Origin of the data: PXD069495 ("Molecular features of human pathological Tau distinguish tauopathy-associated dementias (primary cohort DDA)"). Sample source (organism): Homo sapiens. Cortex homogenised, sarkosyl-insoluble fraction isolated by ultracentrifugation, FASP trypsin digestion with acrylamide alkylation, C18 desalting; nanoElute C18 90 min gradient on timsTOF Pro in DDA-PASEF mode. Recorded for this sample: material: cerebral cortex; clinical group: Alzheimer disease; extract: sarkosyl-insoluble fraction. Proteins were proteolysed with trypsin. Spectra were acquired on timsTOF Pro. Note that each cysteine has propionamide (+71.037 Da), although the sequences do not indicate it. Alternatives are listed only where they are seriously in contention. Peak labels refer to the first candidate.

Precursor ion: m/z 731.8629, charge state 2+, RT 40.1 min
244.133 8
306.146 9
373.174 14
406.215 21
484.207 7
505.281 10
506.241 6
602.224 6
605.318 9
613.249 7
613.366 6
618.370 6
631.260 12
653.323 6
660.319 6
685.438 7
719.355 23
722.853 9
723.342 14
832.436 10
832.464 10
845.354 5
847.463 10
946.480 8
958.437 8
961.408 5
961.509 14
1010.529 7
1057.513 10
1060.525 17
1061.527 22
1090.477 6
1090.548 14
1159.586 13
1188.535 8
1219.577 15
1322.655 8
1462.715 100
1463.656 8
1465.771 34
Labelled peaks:
| m/z | ion |
|---|---|
| 406.22 | y3 |
| 505.28 | y4 |
| 618.37 | y5 |
| 832.46 | y7 |
| 961.51 | y8 |
| 1090.55 | y9 |
| 1219.58 | y10 |
| 244.13 | b2 |
| 373.17 | b3 |
| 631.26 | b5 |
| 845.35 | b7 |
| 958.44 | b8 |
| 1057.51 | b9 |
| 1188.54 | b10 |
| 484.21 | b4-H2O |
| 613.25 | b5-H2O |
| 722.85 | prec-H2O 2+ |
| 723.34 | prec-NH3 2+ |
| 1462.72 | prec |
Best hit: DKEEEVDLVMQK
Conf.: high
Modified residues: none
Molecular formula: C61H103N15O24S
Precursor error: +6.2 ppm
Explained intensity: 56%
Cleavages seen: 8 of 11
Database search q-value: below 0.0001
Taxon: Homo sapiens